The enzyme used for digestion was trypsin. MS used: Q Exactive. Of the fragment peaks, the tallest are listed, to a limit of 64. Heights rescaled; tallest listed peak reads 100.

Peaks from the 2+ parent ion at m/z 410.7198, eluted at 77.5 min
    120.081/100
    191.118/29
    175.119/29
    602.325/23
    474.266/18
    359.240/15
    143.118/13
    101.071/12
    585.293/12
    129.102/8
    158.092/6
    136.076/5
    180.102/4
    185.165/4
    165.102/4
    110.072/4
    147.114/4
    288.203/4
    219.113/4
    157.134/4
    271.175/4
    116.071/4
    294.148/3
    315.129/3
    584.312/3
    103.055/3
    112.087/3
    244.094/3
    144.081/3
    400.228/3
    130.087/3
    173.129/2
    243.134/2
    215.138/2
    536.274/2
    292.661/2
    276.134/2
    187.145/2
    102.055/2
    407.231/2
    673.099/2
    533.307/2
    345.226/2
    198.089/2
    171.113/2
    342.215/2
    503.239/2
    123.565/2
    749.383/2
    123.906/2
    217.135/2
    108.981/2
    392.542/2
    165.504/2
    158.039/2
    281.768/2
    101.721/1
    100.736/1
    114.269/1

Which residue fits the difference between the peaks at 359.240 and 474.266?
The gap equals 115.026 and corresponds to aspartate (D), which has a residue mass of 115.027.

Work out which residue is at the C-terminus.
That is arginine (R).

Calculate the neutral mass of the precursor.
819.425 Da = 2 × (m/z − 1.00728).

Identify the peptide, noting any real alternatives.
AFQDALR
How sure: secure
Competing matches: n/a

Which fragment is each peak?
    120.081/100 Imm-F
    191.118/29 a2
    175.119/29 y1
    602.325/23 y5
    474.266/18 y4
    359.240/15 y3
    143.118/13 ?
    101.071/12 Imm-Q
    585.293/12 y5-NH3
    129.102/8 ?
    158.092/6 y1-NH3
    136.076/5 ?
    180.102/4 ?
    185.165/4 ?
    165.102/4 ?
    110.072/4 ?
    147.114/4 ?
    288.203/4 y2
    219.113/4 b2
    157.134/4 ?
    271.175/4 y2-NH3
    116.071/4 ?
    294.148/3 ?
    315.129/3 int. QDA
    584.312/3 y5-H2O
    103.055/3 ?
    112.087/3 Imm-R-NH3
    244.094/3 int. QD
    144.081/3 ?
    400.228/3 ?
    130.087/3 ?
    173.129/2 ?
    243.134/2 ?
    215.138/2 ?
    536.274/2 ?
    292.661/2 y5-H2O^2
    276.134/2 int. FQ
    187.145/2 ?
    102.055/2 ?
    407.231/2 ?
    673.099/2 ?
    533.307/2 ?
    345.226/2 ?
    198.089/2 ?
    171.113/2 ?
    342.215/2 y3-NH3
    503.239/2 ?
    123.565/2 ?
    749.383/2 ?
    123.906/2 ?
    217.135/2 ?
    108.981/2 ?
    392.542/2 ?
    165.504/2 ?
    158.039/2 ?
    281.768/2 ?
    101.721/1 ?
    100.736/1 ?
    114.269/1 ?

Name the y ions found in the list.
y1, y2, y3, y4 and y5.

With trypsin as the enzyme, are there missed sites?
None were missed.

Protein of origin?
Thioesterase domain-containing protein (L490_4507, A0ABR4RLG0), residues 9 to 15.

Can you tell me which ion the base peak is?
What appears at m/z 120.081 is Imm-F, namely the immonium ion of phenylalanine.